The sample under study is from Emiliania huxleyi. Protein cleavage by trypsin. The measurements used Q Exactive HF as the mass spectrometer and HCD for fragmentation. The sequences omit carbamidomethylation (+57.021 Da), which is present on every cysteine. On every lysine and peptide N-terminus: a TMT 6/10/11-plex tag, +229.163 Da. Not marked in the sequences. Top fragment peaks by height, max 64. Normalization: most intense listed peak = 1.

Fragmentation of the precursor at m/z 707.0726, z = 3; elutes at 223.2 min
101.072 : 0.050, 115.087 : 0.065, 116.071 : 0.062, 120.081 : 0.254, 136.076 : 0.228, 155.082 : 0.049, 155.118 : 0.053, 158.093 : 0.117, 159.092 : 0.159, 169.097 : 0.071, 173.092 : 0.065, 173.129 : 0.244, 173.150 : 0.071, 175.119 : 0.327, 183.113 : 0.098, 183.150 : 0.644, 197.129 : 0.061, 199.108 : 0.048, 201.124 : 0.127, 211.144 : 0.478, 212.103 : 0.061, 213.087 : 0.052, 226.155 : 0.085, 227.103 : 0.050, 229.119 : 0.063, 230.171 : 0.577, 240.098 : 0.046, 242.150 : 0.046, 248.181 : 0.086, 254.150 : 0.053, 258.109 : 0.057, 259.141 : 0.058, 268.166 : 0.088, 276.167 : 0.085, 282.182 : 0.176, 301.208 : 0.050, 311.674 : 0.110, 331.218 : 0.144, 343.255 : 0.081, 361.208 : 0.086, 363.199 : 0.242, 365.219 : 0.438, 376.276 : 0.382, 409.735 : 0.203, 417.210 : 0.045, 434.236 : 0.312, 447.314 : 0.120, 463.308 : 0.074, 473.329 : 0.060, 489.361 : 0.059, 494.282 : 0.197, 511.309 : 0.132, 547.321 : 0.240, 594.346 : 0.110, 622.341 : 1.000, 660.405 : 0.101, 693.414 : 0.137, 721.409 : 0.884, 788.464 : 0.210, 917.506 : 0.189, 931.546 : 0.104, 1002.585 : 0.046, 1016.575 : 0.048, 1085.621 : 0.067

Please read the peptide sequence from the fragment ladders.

Precursor neutral mass is 2118.196 Da (m/z 707.0726, charge state 3+).

With water plus a proton (19.018) as the starting point, the y ladder from the C-terminus reads:
y1 175.119: +156.101 = R
y2 276.167: +101.048 = T
y3 363.199: +87.032 = S
y4 434.236: +71.037 = A
y5 547.321: +113.085 = L/I
y6 660.405: +113.084 = L/I
y 788.464: +128.059 = tentatively Q, or A + G, order unknown
y 917.506: +129.042 = E
y 1016.575: +99.069 = V
The last y ion falls 1102.63 short of MH+, which corresponds to a stretch of undetermined residues

b ladder, starting at 1.007 for a proton, read from the N-terminus:
b1 331.218: +330.211 = T with the terminal +229.16
b2 494.282: +163.064 = Y
b3 622.341: +128.059 = Q
b4 721.409: +99.068 = V
b6 931.546: +210.137 = tentatively L/I + P, order unknown
b7 1002.585: +71.039 = A

Across the two ladders, b 1002.585 to the complement of y 1016.575: 101.05 = T

The steps fix TYQV[210.137]ATVE[128.059]LLASTR, where a mass stands for residues that they leave open. L stands for leucine or isoleucine, which have the same mass.

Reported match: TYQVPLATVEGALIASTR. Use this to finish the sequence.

210.137 Da is PL, whose residues add up to 210.137.
128.059 Da is GA, whose residues add up to 128.059.
Calculated mass 2118.189 Da; observed 2118.196 Da.

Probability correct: 99%
Ions assigned: 101.07 Q immonium, 136.08 Y immonium, 155.08 internal AT-H2O, 158.09 y1-NH3, 173.09 internal AT, 173.13 internal TV-CO, 175.12 y1, 183.11 internal TV-H2O, 183.15 internal PL-CO, 197.13 internal VP, 201.12 internal TV, 211.14 internal PL, 229.12 internal VE, 230.17 whole tag, 240.10 internal EGA-H2O, 242.15 internal GAL, 258.11 internal EGA, 259.14 y2-NH3, 276.17 y2, 282.18 internal PLA, 331.22 b1, 363.20 y3, 417.21 y4-NH3, 434.24 y4, 494.28 b2, 547.32 y5, 594.35 a3, 622.34 b3, 660.41 y6, 693.41 a4, 721.41 b4, 788.46 y8, 917.51 y9, 931.55 b6, 1002.59 b7, 1016.58 y10, 1085.62 b8-H2O